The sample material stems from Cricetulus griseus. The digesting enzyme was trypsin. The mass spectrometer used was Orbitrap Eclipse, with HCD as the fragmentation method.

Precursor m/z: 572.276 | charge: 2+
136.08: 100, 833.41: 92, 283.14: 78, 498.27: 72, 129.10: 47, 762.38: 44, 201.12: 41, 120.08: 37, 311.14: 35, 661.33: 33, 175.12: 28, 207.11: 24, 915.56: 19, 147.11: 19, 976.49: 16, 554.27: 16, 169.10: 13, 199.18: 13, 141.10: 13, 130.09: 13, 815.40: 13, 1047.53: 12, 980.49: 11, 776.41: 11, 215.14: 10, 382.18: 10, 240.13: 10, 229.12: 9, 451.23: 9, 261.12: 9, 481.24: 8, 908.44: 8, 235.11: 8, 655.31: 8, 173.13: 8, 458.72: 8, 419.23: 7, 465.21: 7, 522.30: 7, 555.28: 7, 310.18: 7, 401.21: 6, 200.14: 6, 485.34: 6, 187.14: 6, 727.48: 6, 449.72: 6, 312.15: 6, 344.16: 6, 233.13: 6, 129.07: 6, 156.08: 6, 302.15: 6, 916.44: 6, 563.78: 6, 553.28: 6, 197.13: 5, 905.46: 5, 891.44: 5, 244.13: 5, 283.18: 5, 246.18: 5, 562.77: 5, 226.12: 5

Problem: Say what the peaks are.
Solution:
175.12 y1
401.21 y3
498.27 y4
661.33 y5
762.38 y6
833.41 y7
980.49 y8
311.14 b2
382.18 b3
481.24 y4-NH3
815.40 y7-H2O
465.21 b4-H2O
283.14 a2
233.13 internal-YP-CO
261.12 internal-YP
120.08 immonium F
136.08 immonium Y

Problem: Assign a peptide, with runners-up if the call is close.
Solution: YFATYPPER
Confidence: near certain, 99%

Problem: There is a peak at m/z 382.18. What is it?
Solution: Ion: b3. m/z: 382.18. Corresponds to the first 3 residues (YFA), charge 1+.

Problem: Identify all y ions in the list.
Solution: y1, y3, y4, y5, y6, y7 and y8.

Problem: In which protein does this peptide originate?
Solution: 2'-deoxynucleoside 5'-phosphate N-hydrolase 1 (Dnph1, G3HYT5), residues 146 to 154.